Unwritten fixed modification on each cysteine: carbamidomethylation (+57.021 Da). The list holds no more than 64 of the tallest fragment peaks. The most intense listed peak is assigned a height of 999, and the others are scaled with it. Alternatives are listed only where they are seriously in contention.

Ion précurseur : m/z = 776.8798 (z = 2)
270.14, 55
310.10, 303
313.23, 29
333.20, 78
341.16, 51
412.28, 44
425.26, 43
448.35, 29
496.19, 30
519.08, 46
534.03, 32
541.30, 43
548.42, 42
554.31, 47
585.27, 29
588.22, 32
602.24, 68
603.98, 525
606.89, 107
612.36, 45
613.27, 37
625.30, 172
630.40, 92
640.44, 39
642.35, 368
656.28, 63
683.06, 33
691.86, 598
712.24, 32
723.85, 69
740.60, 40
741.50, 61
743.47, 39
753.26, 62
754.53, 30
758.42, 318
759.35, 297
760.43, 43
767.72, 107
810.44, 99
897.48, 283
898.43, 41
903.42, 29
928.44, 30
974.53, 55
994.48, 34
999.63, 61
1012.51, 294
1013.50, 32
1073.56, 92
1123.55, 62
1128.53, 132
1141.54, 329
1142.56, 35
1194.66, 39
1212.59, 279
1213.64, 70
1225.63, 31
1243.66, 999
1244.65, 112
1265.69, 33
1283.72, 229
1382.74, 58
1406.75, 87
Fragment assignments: 310.10 [y2 +YK]; 425.26 [y3 +D]; 554.31 [y4 +E]; 625.30 [y5 +A]; 810.44 [y7 +GK]; 897.48 [y8 +S]; 1012.51 [y9 +D]; 1141.54 [y10 +E]; 1212.59 [y11 +A]; 606.89 [y11²⁺]; 1283.72 [y12 +A]; 642.35 [y12²⁺]; 1382.74 [y13 +V]; 691.86 [y13²⁺]; 741.50 [y14²⁺ +V]; 270.14 [b3 +AVV]; 341.16 [b4 +A]; 412.28 [b5 +A]; 541.30 [b6 +E]; 656.28 [b7 +D]; 743.47 [b8 +S]; 928.44 [b10 +GK]; 999.63 [b11 +A]; 1128.53 [b12 +E]; 1243.66 [b13 +D]; 1406.75 [b14 +Y]; 994.48 [y9-H2O]; 1123.55 [y10-H2O]; 1194.66 [y11-H2O]; 1265.69 [y12-H2O]; 1225.63 [b13-H2O]; 313.23 [a4]; 767.72 [parent-H2O²⁺]; 898.43 [y8 M+1]; 1013.50 [y9 M+1]; 1142.56 [y10 M+1]; 1213.64 [y11 M+1]; 1244.65 [b13 M+1]
Top candidate: AVVAAEDSGKAEDYK [0.99]
Modified residues: none; Calculated mass: 1551.7417 Da; From protein: Uncharacterized protein SAV0968 (SAV0968, Q99VC2)

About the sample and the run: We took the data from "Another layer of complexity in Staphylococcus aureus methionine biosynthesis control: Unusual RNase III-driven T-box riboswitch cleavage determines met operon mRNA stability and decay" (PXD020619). The sample was taken from Staphylococcus aureus subsp. aureus str. Newman. The proteins underwent trypsin digestion. Acquired with CID fragmentation. Low-resolution MS/MS; allow 0.5 m/z on fragment masses.